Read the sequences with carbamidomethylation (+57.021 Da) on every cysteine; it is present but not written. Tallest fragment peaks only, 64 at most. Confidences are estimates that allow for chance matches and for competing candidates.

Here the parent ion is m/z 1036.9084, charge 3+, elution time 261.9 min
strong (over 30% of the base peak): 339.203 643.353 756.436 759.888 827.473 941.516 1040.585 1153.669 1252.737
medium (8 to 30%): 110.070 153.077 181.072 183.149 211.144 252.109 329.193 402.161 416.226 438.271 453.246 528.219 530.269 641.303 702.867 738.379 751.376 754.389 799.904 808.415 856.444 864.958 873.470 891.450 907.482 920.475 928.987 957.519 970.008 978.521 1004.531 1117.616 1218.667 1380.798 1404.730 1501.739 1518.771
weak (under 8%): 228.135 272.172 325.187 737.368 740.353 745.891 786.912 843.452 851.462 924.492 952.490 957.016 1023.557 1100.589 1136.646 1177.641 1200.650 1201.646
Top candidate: (+43.01)-HAFEIIHLLTGENPLQVLVNAIINSGPR, probability 99%
Mods: carbamylation on the N-terminus; Elemental formula: C140H226N40O40; Calculated mass: 3107.6880 Da; Mass error: +4.9 ppm; From protein: Small ribosomal subunit protein uS7 (RPS5, P46782); Location: 95-122; Protein's organism: Homo sapiens; Measured neutral mass: 3107.703 Da; Residues whose order the peaks leave open: F3-E4, G11-E12, P27-R28
Peak annotations: 941.516 = y9, 1040.585 = y10, 1153.669 = y11, 759.888 = b13++, 643.353 = y6, 339.203 = int(PLQ), 756.436 = y7, 1252.737 = y12, 827.473 = y8, 928.987 = b16++, 530.269 = y5, 978.521 = b17++, 1117.616 = b9, 1380.798 = y13, 751.376 = b13-NH3++, 1518.771 = b13, 920.475 = b16-NH3++, 808.415 = b14++, 864.958 = b15++, 1404.730 = b12, 329.193 = y3, 252.109 = b2, 181.072 = b1, 110.070 = immonium H, 970.008 = b17-NH3++, 1004.531 = b8, 641.303 = b5, 528.219 = b4, 438.271 = int(PLQV), 183.149 = int(PL-CO), 453.246 = int(NPLQ), 1218.667 = b10, 856.444 = b15-NH3++, 416.226 = y4, 1501.739 = b13-NH3, 702.867 = b12++, 754.389 = b6, 799.904 = b14-NH3++, 153.077 = a1, 891.450 = b7, 402.161 = int(TGEN), 211.144 = int(PL), 924.492 = y9-NH3, 272.172 = y2, 1136.646 = y11-NH3, 1023.557 = y10-NH3, 1201.646 = b10-H2O 13C, 1200.650 = b10-H2O, 325.187 = int(NPL), 228.135 = int(QV)

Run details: Biological source: Homo sapiens. Sample conditions: material: cell line; strain: SNU119. Digestion was done with trypsin. The data were collected using HCD fragmentation.